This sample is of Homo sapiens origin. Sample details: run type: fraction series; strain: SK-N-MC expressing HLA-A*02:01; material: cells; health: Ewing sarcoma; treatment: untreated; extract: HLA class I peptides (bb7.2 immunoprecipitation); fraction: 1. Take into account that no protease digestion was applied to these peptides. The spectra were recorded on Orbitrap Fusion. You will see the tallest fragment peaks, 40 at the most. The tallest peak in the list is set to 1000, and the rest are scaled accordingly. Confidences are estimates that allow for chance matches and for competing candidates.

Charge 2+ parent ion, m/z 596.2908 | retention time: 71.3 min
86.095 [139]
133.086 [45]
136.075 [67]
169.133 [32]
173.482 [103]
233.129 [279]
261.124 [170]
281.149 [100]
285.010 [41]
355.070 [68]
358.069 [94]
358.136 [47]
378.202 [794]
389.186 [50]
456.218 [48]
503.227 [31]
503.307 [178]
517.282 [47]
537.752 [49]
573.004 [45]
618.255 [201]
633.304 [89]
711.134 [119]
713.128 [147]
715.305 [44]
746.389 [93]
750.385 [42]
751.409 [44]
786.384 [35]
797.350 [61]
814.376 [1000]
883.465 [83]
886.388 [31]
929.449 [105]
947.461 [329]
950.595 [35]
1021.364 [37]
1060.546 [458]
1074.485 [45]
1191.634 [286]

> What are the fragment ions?
86.095,immonium L/I
136.075,immonium Y
233.129,a2
261.124,b2
281.149,y2
358.136,internal QND
378.202,y3
389.186,b3
503.227,b4
618.255,b5
715.305,b6
786.384,a7
797.350,b7-17
814.376,b7
1074.485,b9

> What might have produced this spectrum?
M[Oxidation]IQNDPVPYV
Est. probability: 99%

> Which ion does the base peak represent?
That's b7 at m/z 814.376, in other words the first 7 residues (MIQNDPV), charge 1+.

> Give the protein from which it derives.
Transcription initiation factor TFIID subunit 2 (TAF2, Q6P1X5), residues 913 to 922.

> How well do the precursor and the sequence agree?
Computed m/z 596.2894, giving +2.4 ppm error.